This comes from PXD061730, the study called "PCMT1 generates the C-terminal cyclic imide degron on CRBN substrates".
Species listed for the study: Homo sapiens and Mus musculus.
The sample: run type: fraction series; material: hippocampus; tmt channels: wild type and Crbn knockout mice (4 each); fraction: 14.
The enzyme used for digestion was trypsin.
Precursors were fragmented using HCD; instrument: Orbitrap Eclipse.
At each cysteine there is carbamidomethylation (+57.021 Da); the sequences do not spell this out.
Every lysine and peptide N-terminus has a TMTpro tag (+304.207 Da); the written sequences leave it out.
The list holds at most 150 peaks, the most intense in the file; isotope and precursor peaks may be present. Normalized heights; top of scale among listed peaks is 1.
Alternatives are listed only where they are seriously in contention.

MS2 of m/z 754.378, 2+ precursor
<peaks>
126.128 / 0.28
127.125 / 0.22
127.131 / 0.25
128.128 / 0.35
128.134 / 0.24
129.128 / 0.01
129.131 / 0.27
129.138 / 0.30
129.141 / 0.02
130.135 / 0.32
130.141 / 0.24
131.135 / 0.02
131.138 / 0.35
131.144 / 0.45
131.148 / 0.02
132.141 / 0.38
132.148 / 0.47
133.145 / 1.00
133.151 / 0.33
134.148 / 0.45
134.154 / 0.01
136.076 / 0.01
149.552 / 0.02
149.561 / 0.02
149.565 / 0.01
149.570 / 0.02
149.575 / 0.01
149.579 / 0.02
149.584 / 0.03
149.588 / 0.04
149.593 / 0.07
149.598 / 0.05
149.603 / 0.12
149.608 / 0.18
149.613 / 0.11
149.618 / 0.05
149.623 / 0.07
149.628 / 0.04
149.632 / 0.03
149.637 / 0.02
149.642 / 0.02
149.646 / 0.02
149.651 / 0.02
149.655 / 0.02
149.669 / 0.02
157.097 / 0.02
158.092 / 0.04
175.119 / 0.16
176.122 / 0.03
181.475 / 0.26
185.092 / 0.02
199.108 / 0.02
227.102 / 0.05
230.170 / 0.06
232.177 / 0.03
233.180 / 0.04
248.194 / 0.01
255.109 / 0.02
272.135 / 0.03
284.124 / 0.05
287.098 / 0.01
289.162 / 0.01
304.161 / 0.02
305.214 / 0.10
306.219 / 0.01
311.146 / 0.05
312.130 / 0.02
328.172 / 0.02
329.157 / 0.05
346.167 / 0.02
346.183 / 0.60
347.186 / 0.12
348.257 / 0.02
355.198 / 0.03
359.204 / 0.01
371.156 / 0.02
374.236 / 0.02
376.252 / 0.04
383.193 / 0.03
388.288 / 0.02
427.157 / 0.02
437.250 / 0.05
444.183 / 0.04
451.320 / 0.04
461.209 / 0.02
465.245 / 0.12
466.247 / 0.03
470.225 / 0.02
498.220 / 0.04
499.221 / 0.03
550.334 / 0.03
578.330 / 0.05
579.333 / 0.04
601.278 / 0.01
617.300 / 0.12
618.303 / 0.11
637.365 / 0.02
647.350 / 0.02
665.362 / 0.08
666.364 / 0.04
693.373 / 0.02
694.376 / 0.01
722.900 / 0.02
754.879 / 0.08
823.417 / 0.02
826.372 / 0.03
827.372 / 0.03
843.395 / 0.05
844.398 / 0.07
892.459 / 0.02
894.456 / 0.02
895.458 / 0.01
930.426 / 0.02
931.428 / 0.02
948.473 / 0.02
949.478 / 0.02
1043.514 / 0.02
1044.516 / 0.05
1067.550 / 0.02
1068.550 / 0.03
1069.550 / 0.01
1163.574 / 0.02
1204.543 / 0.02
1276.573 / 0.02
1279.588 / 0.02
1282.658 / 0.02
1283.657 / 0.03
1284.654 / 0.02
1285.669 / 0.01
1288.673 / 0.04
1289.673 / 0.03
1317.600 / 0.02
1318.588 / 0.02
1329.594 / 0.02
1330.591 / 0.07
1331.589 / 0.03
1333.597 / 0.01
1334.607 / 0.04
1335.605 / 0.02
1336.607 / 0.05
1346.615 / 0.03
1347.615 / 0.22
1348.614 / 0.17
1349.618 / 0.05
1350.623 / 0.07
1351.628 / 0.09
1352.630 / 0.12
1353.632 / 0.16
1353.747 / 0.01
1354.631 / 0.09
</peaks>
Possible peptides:
* CISPEGVN[Deamidated]GNR (toss-up)
* CLSPEGVN[Deamidated]GNR (toss-up)
Peak assignments for the leading candidate: 126.128 -> reporter, 127.125 -> reporter, 127.131 -> reporter, 128.128 -> reporter, 128.134 -> reporter, 129.128 -> reporter, 129.131 -> reporter, 129.138 -> reporter, 129.141 -> reporter, 130.135 -> reporter, 130.141 -> reporter, 131.135 -> reporter, 131.138 -> reporter, 131.144 -> reporter, 131.148 -> reporter, 132.141 -> reporter, 132.148 -> reporter, 133.145 -> reporter, 133.151 -> reporter, 134.148 -> reporter, 134.154 -> reporter, 158.092 -> y1-NH3, 175.119 -> y1, 176.122 -> y1 13C, 272.135 -> y2-NH3, 284.124 -> internal PEG, 287.098 -> internal N[Deamidated]GN, 289.162 -> y2, 305.214 -> cleaved tag, 306.219 -> cleaved tag 13C, 328.172 -> y3-H2O, 329.157 -> y3-NH3, 346.183 -> y3, 347.186 -> y3 13C, 371.156 -> internal SPEG, 383.193 -> internal PEGV, 437.250 -> a1, 444.183 -> y4-NH3, 461.209 -> y4, 465.245 -> b1, 466.247 -> b1 13C, 498.220 -> internal PEGVN[Deamidated], 499.221 -> internal PEGVN[Deamidated] 13C, 550.334 -> a2, 578.330 -> b2, 617.300 -> y6, 637.365 -> a3, 647.350 -> b3-H2O, 665.362 -> b3, 666.364 -> b3 13C, 826.372 -> y8-NH3, 827.372 -> y8-NH3 13C, 843.395 -> y8, 930.426 -> y9, 948.473 -> b6, 949.478 -> b6 13C, 1043.514 -> y10